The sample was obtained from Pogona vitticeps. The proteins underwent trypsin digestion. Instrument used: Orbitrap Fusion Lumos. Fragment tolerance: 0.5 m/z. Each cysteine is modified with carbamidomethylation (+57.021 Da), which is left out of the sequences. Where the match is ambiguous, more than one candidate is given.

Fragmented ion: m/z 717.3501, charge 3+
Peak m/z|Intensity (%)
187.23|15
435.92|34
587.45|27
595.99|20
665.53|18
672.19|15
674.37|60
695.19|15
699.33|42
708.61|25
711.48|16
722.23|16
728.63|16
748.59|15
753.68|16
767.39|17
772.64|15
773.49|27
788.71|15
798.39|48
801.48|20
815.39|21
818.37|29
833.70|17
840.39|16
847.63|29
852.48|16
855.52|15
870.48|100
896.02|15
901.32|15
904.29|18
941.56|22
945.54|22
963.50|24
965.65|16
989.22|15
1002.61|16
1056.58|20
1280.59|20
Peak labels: 587.45 is y7, 674.37 is y8 +S, 773.49 is y9 +V, 870.48 is y10 +P, 435.92 is y10++, 941.56 is y11 +A, 1056.58 is y12 +D, 963.50 is b9, 1280.59 is b12 +MDA, 852.48 is y10-H2O, 708.61 is y15-H2O++, 699.33 is b7-H2O, 798.39 is b8-H2O, 945.54 is b9-H2O, 711.48 is precursor-H2O+++
Sequence: EAEKMGAVFMDAPVSGGVGAAR
P(correct): 0.90
PTMs: none | Molecular formula: C91H148N26O30S2 | Mass error: -0.5 ppm | Bonds covered: 7 of 21 | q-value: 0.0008 | Source protein: 3-hydroxyisobutyrate dehydrogenase (HIBADH, A0A6J0SIQ6) | Species: Pogona vitticeps | Measured neutral mass: 2149.028 Da | Order not shown by the fragments: E1-F9, G16-R22